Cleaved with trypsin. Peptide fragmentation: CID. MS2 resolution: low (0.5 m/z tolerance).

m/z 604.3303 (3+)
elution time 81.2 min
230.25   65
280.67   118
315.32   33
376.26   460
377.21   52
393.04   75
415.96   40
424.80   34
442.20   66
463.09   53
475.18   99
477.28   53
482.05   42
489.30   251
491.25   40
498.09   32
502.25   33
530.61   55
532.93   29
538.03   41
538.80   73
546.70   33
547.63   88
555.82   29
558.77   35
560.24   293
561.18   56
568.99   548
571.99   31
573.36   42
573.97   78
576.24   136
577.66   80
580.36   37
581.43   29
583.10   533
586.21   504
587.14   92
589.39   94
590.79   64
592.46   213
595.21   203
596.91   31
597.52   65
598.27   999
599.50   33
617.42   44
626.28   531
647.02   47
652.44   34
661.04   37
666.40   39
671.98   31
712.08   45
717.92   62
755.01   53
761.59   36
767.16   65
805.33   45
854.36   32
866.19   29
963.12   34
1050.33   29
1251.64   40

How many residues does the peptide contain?
11 residues in total.

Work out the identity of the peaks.
376.26 (y1 +K[TMT6plex]); 560.24 (y3 +PS); 280.67 (y3^2+); 761.59 (y5 +NS); 424.80 (y6^2+ +S); 583.10 (b7^2+); 1251.64 (b8 +S); 626.28 (b8^2+); 489.30 (y7-H2O^2+); 598.27 (prec-H2O^3+); 377.21 (y1 13C); 561.18 (y3 13C)

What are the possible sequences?
1. [TMT6plex]-IFYYFSNSPSK[TMT6plex] - high

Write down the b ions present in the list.
b7 and b8.

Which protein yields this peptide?
Retinoblastoma-like protein 2 (Rbl2, Q64700), residues 1069 to 1079.